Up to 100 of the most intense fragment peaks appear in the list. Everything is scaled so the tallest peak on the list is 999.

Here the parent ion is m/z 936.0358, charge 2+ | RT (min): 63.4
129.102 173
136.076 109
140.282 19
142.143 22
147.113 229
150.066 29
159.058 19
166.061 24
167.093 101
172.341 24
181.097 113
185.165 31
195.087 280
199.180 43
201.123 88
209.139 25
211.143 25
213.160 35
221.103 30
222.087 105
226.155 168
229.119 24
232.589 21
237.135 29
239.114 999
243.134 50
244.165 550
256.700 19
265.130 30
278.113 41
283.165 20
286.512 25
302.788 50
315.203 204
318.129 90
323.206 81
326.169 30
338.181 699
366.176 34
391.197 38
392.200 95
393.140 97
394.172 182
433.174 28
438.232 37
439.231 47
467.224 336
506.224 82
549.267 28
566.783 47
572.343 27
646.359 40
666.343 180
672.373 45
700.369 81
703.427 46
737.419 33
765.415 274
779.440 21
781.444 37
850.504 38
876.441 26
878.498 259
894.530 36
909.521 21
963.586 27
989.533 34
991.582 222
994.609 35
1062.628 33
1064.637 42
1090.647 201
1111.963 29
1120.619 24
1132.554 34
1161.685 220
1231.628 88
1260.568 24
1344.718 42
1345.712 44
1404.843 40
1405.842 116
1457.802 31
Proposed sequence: THVEPPKDLDVILVAPK (99%)
Mods: none
Formula: C86H143N21O25
Calculated monoisotopic mass: 1870.0564 Da
Error: +0.3 ppm
Intensity explained: 54%
Bonds covered: 10 of 16
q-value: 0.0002
Protein: Ketol-acid reductoisomerase, mitochondrial (ILV5, P06168)
Position in protein: 181-197
Protein's organism: Saccharomyces cerevisiae
Observed mass: 1870.057 Da
Specificity: one end was not made by the enzyme
Fragment annotation: 129.102 is y1-H2O, 147.113 is y1, 185.165 is VI-CO internal, 201.123 is VE-CO internal, 209.139 is HV-CO internal, 213.160 is VI internal, 221.103 is b2-H2O, 226.155 is y2-H2O, 229.119 is VE internal, 237.135 is HV internal, 239.114 is b2, 244.165 is y2, 315.203 is y3, 323.206 is PPK internal, 326.169 is VEP internal, 338.181 is b3, 366.176 is HVE internal, 438.232 is PPKD internal, 439.231 is a4, 467.224 is b4, 566.783 is b10++, 666.343 is PPKDLD internal, 1064.637 is y10-H2O, 1132.554 is b10, 1231.628 is b11, 1344.718 is b12, 1345.712 is b12 M+1, 1404.843 is y13, 1457.802 is b13

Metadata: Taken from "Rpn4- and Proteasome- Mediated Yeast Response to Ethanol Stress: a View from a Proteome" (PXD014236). The sample derives from Saccharomyces cerevisiae. Experimental condition: medium: YPD. Protease: trypsin. Acquired on Q Exactive HF.